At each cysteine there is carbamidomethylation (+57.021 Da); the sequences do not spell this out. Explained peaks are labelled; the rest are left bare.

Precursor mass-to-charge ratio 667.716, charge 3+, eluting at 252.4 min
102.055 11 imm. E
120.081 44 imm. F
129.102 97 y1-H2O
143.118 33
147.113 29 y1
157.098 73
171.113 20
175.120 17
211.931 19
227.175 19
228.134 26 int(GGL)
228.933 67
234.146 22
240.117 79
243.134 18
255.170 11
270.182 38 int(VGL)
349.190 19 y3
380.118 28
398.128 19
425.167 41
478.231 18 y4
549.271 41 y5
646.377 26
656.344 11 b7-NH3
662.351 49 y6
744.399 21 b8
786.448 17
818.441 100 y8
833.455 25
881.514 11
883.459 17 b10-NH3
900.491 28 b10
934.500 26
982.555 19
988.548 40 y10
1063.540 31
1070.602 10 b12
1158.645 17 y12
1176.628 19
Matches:
#1 LANFGGLAVGLGLGVLAEMAK (confidence 99%)
Formula: C91H153N23O25S; Theoretical neutral mass: 2000.1129 Da; Share of listed intensity explained: 49%; Bonds covered: 11 of 20; Protein: Atypical kinase COQ8B, mitochondrial (COQ8B, Q96D53); Protein positions: 92-112; Taxon: Homo sapiens

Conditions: The material is from Homo sapiens. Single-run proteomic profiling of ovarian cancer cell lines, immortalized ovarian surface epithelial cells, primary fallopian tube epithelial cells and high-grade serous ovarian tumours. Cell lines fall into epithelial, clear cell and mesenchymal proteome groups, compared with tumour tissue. Sample conditions: material: cell line; strain: TOV112D. Protease for the digest: trypsin. Fragmented by HCD.